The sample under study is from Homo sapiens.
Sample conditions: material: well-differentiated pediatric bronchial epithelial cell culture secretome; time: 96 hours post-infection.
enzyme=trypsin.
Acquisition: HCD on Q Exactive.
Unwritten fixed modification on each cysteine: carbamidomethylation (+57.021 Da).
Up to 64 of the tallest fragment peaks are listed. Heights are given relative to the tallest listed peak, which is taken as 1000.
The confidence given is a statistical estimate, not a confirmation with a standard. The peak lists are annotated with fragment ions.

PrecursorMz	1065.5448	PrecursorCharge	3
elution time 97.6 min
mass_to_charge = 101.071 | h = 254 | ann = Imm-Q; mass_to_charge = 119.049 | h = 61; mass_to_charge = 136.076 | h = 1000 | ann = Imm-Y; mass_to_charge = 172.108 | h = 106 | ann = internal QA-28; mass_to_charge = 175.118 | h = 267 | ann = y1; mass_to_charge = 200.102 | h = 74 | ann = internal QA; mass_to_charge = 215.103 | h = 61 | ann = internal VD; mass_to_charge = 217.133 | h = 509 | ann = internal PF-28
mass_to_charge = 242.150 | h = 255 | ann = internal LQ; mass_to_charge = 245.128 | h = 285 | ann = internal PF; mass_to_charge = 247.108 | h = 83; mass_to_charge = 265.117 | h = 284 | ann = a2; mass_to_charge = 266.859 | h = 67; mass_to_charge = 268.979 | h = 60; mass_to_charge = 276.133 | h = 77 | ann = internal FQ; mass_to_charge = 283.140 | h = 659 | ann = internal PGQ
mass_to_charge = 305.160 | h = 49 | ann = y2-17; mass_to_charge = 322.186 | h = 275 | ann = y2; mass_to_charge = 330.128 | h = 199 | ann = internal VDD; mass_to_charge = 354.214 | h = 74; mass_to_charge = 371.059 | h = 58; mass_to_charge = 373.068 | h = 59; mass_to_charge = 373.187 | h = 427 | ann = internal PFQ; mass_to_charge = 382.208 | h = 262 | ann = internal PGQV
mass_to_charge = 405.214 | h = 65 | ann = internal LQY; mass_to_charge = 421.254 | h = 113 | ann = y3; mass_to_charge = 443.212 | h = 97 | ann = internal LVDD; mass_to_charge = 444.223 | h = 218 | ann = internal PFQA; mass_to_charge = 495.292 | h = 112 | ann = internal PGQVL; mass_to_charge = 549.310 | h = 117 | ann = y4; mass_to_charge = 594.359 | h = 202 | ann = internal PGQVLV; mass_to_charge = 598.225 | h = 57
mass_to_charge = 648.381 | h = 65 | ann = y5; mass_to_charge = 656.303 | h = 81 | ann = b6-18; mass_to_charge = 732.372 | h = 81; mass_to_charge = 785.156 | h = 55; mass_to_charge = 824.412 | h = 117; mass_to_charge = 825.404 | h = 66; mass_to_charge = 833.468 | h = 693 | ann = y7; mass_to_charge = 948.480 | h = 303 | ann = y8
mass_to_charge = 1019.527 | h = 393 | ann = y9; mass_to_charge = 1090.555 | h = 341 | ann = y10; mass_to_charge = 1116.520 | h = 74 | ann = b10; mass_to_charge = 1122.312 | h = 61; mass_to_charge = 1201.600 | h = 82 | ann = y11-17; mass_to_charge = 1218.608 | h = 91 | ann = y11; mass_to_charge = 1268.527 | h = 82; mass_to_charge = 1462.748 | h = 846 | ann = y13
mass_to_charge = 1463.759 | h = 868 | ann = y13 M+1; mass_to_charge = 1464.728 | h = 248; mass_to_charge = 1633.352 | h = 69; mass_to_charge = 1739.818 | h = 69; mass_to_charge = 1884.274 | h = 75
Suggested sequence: EYPGQVLVDDVLQYLPFQAADGQVQVFR [90%]
Modified residues: none
Molecular formula: C147H220N36O44
Error: +1.3 ppm
Share of listed intensity explained: 87%
Cleavages seen: 12 of 27
Taxon: Homo sapiens
Neutral mass: 3193.613 Da
Residues whose order the peaks leave open: E1-D10, V11-L15, P16-F17, G22-Q23